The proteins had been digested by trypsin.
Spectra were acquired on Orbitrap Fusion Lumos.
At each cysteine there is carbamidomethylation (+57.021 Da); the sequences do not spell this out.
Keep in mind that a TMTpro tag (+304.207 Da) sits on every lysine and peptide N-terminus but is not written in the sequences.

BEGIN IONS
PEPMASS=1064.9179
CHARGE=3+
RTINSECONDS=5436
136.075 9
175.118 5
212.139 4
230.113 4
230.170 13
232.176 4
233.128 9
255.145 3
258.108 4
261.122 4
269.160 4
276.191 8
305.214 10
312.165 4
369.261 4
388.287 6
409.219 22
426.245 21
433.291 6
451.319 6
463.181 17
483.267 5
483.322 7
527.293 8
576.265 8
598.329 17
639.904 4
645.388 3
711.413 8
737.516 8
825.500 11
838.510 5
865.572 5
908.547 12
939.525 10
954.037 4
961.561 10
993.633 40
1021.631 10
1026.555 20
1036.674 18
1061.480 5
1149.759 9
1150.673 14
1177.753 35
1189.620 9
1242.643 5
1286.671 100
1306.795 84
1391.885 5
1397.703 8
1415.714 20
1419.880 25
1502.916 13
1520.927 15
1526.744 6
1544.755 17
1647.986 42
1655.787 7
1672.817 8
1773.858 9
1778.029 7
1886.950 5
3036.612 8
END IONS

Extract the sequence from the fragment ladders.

The precursor m/z of 1064.9179 at charge 3+ translates to a neutral mass of 3191.732 Da.

y ladder from the C-terminus, baseline water + proton = 19.018:
y1 175.118: +156.100 = R
y 426.245: +251.127 = residues not identified by this step
y 527.293: +101.048 = T
y 598.329: +71.036 = A
y 711.413: +113.084 = L/I
y 939.525: +228.112 = maybe D + L/I, or E + V, or M + P; order not shown
y 1026.555: +87.030 = S
y 1189.620: +163.065 = Y
y 1286.671: +97.051 = P
y 1415.714: +129.043 = E
y 1544.755: +129.041 = E
y 1672.817: +128.062 = Q
y 1773.858: +101.041 = T
y 1886.950: +113.092 = L/I
The whole peptide (MH+) lies 1305.79 above the last y ion, matching residues not identified by this step

b ions: N-terminus first, starting mass one proton (1.007):
b1 737.516: +736.509 = K(+304.21) with the terminal +304.21
b2 865.572: +128.056 = Q
b3 993.633: +128.061 = Q
b5 1177.753: +184.120 = maybe A + L/I; order not shown
b6 1306.795: +129.042 = E
b7 1419.880: +113.085 = L/I
b8 1520.927: +101.047 = T
b10 1778.029: +257.102 = maybe A + W, or C(+57.02) + P, or E + Q; order not shown

Together the steps give KQQ[184.120 Da]ELTQEEPYS[228.112 Da]LAT[251.127 Da]R, with each open stretch written as its mass. L is written for L/I.

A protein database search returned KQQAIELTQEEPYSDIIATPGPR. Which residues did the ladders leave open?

184.120 Da is AI, whose residues add up to 184.121.
228.112 Da is DI, whose residues add up to 228.111.
251.127 Da is PGP, whose residues add up to 251.127.
Calculated mass 3191.732 Da; observed 3191.732 Da.

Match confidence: firm
Annotation: 175.12 (y1); 426.25 (y4); 527.29 (y5); 598.33 (y6); 711.41 (y7); 939.53 (y9); 1026.56 (y10); 1189.62 (y11); 1286.67 (y12); 1415.71 (y13); 1544.76 (y14); 1672.82 (y15); 1773.86 (y16); 1886.95 (y17); 737.52 (b1); 369.26 (b1²⁺); 865.57 (b2); 433.29 (b2²⁺); 993.63 (b3); 1177.75 (b5); 1306.80 (b6); 1419.88 (b7); 1520.93 (b8); 1778.03 (b10); 954.04 (b11²⁺); 255.15 (y2-NH3); 312.17 (y3-NH3); 409.22 (y4-NH3); 1397.70 (y13-H2O); 1526.74 (y14-H2O); 1655.79 (y15-NH3); 645.39 (b6-NH3²⁺); 1502.92 (b8-H2O); 1149.76 (a5); 1391.89 (a7); 230.11 (int(TQ)); 233.13 (int(PY-CO)); 258.11 (int(QE)); 261.12 (int(PY)); 463.18 (int(PYSD)); 576.27 (int(PYSDI)); 136.08 (immonium Y); 305.21 (intact tag)